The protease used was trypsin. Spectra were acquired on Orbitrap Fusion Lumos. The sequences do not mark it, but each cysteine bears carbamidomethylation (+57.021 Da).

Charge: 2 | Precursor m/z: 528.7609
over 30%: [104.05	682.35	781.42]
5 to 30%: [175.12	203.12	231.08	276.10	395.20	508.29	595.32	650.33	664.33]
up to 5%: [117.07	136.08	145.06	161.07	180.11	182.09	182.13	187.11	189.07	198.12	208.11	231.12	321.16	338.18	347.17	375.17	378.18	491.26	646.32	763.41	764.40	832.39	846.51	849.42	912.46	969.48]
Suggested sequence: SGMVSSIGYR
Confidence: 99%
Formula: C44H73N13O15S
Calculated monoisotopic mass: 1055.5070 Da
Precursor mass error: +0.3 ppm
Backbone bonds with an ion: 9 of 9
Observed mass: 1055.507 Da
Residues whose order the peaks leave open: none
Peak labels:
104.05	immonium M
117.07	a2
136.08	immonium Y
145.06	b2
161.07	int GM-CO
175.12	y1
187.11	int VS
189.07	int GM
203.12	int MV-CO
231.12	int MV
276.10	b3
321.16	y2-NH3
338.18	y2
347.17	a4
375.17	b4
378.18	y3-NH3
395.20	y3
491.26	y4-NH3
508.29	y4
595.32	y5
664.33	y6-H2O
682.35	y6
763.41	y7-H2O
764.40	y7-NH3
781.42	y7
912.46	y8
969.48	y9